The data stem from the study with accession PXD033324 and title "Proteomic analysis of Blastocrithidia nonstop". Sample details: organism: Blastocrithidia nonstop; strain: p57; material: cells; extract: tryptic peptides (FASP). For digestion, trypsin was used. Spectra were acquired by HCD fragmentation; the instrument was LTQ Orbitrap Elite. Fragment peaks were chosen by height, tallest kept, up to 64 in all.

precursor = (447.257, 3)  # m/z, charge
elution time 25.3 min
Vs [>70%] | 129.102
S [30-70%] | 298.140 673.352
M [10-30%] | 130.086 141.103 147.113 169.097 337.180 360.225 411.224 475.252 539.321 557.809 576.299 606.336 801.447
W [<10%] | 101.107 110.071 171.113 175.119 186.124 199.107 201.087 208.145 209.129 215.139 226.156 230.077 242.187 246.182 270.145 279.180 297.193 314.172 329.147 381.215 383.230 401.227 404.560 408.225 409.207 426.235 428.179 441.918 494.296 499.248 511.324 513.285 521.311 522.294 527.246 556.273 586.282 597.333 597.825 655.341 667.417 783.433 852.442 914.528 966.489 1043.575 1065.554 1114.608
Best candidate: KPAEIKPTN(deam)NVK
Match probability: 95%
Modified residues: deamidation on N9
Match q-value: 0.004
Precursor neutral mass: 1338.749 Da
Annotated peaks: 101.107 a1 | 129.102 y1-H2O | 130.086 y1-NH3 | 141.103 int(PA-CO) | 147.113 y1 | 169.097 int(PA) | 171.113 int(PT-CO) | 199.107 int(PT) | 201.087 int(AE) | 208.145 b2-H2O | 209.129 b2-NH3 | 226.156 b2 | 230.077 int(N(deam)N) | 242.187 int(IK) | 246.182 y2 | 279.180 b3-H2O | 297.193 b3 | 298.140 int(PAE) | 314.172 int(AEI) | 329.147 int(N(deam)NV) | 337.180 y6++ | 360.225 y3 | 401.227 y7++ | 404.560 y11+++ | 408.225 b4-H2O | 409.207 b4-NH3 | 411.224 int(PAEI) | 426.235 b4 | 428.179 int(PTN(deam)N) | 475.252 y4 | 511.324 a5 | 513.285 y9-H2O++ | 521.311 b5-H2O | 522.294 y9++ | 527.246 int(PTN(deam)NV) | 539.321 b5 | 557.809 y10++ | 576.299 y5 | 597.333 b11++ | 597.825 y11-NH3++ | 606.336 y11++ | 655.341 y6-H2O | 667.417 b6 | 673.352 y6 | 783.433 y7-H2O | 801.447 y7 | 914.528 y8 | 1043.575 y9 | 1114.608 y10